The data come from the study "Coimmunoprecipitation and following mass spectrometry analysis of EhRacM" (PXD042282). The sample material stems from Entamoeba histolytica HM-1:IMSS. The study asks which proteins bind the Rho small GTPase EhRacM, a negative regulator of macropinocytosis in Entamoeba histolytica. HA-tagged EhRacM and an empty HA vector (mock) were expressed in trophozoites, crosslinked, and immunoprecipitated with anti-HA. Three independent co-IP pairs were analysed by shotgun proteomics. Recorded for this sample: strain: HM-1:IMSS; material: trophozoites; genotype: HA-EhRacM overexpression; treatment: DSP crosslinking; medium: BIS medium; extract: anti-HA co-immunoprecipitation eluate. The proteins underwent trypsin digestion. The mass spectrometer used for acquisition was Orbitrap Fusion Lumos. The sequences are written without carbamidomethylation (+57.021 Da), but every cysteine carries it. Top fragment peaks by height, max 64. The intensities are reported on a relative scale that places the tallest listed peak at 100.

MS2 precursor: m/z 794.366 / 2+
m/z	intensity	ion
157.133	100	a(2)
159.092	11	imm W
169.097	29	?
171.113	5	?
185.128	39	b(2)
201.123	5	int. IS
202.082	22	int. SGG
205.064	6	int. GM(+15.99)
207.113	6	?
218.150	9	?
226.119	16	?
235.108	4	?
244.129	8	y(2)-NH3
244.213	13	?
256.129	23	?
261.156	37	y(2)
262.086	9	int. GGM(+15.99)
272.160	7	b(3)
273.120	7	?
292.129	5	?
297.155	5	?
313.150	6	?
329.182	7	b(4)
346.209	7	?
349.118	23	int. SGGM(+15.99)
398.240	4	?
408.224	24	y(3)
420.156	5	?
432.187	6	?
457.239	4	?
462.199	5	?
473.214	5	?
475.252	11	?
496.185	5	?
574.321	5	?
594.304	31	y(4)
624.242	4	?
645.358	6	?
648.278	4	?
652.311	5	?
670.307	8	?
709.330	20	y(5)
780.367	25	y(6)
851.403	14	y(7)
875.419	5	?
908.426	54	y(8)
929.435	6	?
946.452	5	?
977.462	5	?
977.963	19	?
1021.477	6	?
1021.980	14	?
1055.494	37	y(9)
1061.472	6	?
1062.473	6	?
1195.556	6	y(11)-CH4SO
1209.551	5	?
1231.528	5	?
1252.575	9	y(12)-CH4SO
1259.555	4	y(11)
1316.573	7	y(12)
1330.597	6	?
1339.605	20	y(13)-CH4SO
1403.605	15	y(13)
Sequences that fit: {"AISGGM(+15.99)FGAADWFNK": "99%"}
Formula: C72H102N18O21S; Matched intensity: 64%; Residues the ladder does not order: A1-I2, G5-M6, N14-K15